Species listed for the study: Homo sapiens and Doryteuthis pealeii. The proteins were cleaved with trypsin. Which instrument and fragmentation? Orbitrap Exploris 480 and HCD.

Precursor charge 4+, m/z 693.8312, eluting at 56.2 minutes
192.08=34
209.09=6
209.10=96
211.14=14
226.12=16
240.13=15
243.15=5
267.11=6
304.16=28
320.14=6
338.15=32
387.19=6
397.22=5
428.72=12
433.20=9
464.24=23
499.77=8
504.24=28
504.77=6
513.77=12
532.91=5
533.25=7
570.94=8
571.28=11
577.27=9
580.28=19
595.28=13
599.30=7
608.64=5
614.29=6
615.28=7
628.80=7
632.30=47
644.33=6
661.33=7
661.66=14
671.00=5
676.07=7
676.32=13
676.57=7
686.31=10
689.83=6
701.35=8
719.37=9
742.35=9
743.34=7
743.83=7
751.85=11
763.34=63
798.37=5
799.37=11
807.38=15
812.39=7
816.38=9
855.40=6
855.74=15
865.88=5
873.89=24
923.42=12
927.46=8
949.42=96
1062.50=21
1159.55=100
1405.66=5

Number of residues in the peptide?
A total of 23 residues.

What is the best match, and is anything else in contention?
AHEKEFGKVDDDNKPIWMQAEER
P(correct): 99%
Runners-up: none in contention

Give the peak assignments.
b2 = 209.10, internal-PI = 211.14, internal-NK = 243.15, internal-HE = 267.11, y2 = 304.16, b3-H2O = 320.14, b3 = 338.15, internal-EKE = 387.19, internal-PIW = 397.22, y3 = 433.20, b8++ = 464.24, y4 = 504.24, b9-H2O++ = 504.77, b9++ = 513.77, b15+++ = 570.94, b15+++ M+1 = 571.28, b5-H2O = 577.27, y9++ = 580.28, b5 = 595.28, b16+++ = 608.64, y5-H2O = 614.29, y5-NH3 = 615.28, b11++ = 628.80, y5 = 632.30, y10++ = 644.33, y22++++ = 676.07, y22++++ M+1 = 676.32, y22++++ M+2 = 676.57, b12++ = 686.31, y11++ = 701.35, b6 = 742.35, b13++ = 743.34, y6 = 763.34, b14-H2O++ = 798.37, b7 = 799.37, b14++ = 807.38, y20+++ = 812.39, y14++ = 873.89, y15++ = 923.42, b8 = 927.46, y7 = 949.42, y8 = 1062.50, y9 = 1159.55